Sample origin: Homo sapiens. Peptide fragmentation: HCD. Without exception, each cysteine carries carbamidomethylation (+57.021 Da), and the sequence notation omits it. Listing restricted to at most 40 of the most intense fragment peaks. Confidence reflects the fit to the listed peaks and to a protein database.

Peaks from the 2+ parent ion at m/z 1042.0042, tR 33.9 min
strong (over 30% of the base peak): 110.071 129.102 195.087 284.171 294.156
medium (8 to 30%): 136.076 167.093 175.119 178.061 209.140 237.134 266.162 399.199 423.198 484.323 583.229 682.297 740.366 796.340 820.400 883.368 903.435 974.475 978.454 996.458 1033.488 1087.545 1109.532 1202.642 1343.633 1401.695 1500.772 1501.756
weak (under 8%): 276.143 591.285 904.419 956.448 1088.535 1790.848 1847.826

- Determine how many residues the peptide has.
  It contains 19 residues.

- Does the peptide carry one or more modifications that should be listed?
  No reportable modification.

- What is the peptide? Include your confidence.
  * GHVECVNSLIAYGGNIDHK [very strong, 99%]

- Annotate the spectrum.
  110.071 (immonium H); 129.102 (y1-H2O+); 136.076 (immonium Y); 167.093 (a2+); 195.087 (b2+); 209.140 (internal HV-CO); 237.134 (internal HV); 266.162 (a3+); 276.143 (b3-H2O+); 284.171 (y2+); 294.156 (b3+); 399.199 (y3+); 423.198 (b4+); 583.229 (b5+); 682.297 (b6+); 740.366 (y7+); 796.340 (b7+); 883.368 (b8+); 903.435 (y8+); 956.448 (y9-H2O+); 974.475 (y9+); 978.454 (b9-H2O+); 996.458 (b9+); 1033.488 (precursor-NH3++); 1087.545 (y10+); 1109.532 (b10+); 1343.633 (b12+); 1401.695 (y13+); 1500.772 (y14+)

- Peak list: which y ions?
  y2, y3, y7, y8, y9, y10, y13 and y14.